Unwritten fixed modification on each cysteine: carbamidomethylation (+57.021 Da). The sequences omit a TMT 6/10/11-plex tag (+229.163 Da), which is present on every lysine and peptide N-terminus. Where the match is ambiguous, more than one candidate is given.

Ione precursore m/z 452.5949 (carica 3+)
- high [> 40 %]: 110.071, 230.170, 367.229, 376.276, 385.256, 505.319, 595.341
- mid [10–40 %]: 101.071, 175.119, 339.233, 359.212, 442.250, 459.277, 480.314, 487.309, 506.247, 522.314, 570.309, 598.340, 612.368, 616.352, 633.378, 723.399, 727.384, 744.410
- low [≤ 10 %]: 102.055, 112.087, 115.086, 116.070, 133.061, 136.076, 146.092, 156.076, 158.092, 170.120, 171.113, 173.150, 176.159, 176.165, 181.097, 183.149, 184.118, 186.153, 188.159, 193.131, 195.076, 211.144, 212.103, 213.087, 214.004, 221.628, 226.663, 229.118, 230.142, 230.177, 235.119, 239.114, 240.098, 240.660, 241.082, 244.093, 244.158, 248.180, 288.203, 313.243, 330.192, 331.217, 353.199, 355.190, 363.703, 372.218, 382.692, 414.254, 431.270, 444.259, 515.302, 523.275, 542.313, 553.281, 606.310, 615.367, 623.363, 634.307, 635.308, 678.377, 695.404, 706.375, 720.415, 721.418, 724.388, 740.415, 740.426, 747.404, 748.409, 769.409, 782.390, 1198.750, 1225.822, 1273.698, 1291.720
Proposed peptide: HLDQQEK
Est. probability: 98%
Other contenders: -
Cleavages seen: 6 of 6
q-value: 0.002
Protein: Involucrin (IVL, P07476)
Protein's organism: Homo sapiens
Identified fragments: 101.071 -> Imm-Q | 102.055 -> Imm-E | 110.071 -> Imm-H | 184.118 -> b1 2+ | 229.118 -> LD internal | 230.170 -> tag ion | 240.660 -> b2 2+ | 244.093 -> DQ internal | 244.158 -> y2-H2O 2+ | 339.233 -> a1 | 353.199 -> b4-H2O 2+ | 367.229 -> b1 | 372.218 -> y4-H2O 2+ | 376.276 -> y1 | 480.314 -> b2 | 487.309 -> y2-H2O | 505.319 -> y2 | 595.341 -> b3 | 615.367 -> y3-H2O | 616.352 -> y3-NH3 | 633.378 -> y3 | 695.404 -> a4 | 706.375 -> b4-NH3 | 723.399 -> b4 | 744.410 -> y4-NH3

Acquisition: Organism of origin: Homo sapiens. Conditions of this sample: material: esophageal biopsy; multiplexed: Barrett's esophagus, paired adjacent normal and non-Barrett's control biopsies. Proteins were cut into peptides with trypsin. The experiment used Q Exactive HF-X as its mass spectrometer. These are deconvoluted peaks, so an ion of higher charge, the precursor included, can appear at its 1+ m/z.